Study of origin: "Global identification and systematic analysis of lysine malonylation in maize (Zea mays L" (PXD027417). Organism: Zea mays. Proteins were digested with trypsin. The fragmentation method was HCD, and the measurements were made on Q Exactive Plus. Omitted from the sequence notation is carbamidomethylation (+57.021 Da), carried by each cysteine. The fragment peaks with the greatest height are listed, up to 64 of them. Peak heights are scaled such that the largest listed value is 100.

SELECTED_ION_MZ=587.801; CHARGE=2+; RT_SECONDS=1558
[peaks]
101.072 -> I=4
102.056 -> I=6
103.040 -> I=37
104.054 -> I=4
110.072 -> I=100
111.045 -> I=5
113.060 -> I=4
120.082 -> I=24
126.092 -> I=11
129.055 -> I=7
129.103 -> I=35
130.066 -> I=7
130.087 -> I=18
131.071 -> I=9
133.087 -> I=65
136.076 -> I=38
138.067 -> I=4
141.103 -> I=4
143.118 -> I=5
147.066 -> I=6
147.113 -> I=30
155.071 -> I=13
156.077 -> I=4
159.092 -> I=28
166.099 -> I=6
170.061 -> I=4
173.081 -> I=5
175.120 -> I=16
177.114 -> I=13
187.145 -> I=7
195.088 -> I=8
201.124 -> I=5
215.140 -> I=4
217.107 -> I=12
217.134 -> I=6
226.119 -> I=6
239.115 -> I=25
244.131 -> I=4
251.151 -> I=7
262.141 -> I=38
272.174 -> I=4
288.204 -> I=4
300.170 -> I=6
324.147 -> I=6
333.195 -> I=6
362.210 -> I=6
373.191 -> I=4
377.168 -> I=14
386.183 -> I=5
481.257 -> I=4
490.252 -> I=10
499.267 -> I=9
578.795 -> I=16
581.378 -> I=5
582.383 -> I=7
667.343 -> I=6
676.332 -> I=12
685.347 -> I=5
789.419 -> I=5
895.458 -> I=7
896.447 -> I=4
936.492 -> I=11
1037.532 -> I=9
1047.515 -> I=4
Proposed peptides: {"HTFLWLDDK": "99%"}
Monoisotopic mass: 1173.5819 Da
Share of listed intensity explained: 53%
Cleavages seen: 8 of 8
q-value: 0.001
Annotation: 110.07 [H immonium], 262.14 [y2], 129.10 [y1-H2O], 147.11 [y1], 159.09 [W immonium], 239.12 [b2], 120.08 [F immonium], 130.09 [y1-NH3], 578.80 [parent-H2O++], 377.17 [y3], 676.33 [y5], 936.49 [y7], 490.25 [y4], 499.27 [b4], 1037.53 [y8], 362.21 [internal TFL], 300.17 [internal LW], 667.34 [b5-H2O], 386.18 [b3], 685.35 [b5], 789.42 [y6], 481.26 [b4-H2O], 272.17 [internal LW-CO], 244.13 [y2-H2O]